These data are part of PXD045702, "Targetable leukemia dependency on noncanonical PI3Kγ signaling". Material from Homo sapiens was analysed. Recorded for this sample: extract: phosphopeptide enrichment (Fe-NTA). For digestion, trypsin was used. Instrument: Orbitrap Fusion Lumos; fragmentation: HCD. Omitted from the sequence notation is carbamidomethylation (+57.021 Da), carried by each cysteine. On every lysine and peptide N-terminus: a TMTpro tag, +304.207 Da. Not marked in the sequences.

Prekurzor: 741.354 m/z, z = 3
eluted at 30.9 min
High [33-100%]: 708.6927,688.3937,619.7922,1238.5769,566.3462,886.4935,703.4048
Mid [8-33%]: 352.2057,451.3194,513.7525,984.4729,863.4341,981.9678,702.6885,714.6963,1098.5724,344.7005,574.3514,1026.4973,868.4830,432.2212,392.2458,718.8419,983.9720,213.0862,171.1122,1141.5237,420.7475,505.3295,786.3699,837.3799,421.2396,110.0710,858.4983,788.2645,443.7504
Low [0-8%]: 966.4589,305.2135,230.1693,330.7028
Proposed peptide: SLS[+79.9663]NPTPDYCHDK
Conf.: almost certain
Elemental formula: C80[13C]14H147N20[15N]4O33PS
Theoretical neutral mass: 2221.0372 Da
Bonds covered: 10 of 12
Protein's organism: Homo sapiens
Fragment ions: 110.0710 is imm. H; 213.0862 is internal PD; 305.2135 is tag ion; 352.2057 is y3^2+; 392.2458 is b1; 432.2212 is y4^2+; 451.3194 is y1; 505.3295 is b2; 513.7525 is y5^2+; 566.3462 is y2; 574.3514 is b3-H3PO4; 619.7922 is y7^2+; 688.3937 is b4-H3PO4; 703.4048 is y3; 708.6927 is p-H3PO4^3+; 718.8419 is y9^2+; 786.3699 is b4; 788.2645 is internal PDYCHD; 837.3799 is b12-H3PO4^2+; 863.4341 is y4; 886.4935 is b6-H3PO4; 966.4589 is b6-H2O; 984.4729 is b6; 1026.4973 is y5; 1098.5724 is b8-H3PO4; 1141.5237 is y6; 1238.5769 is y7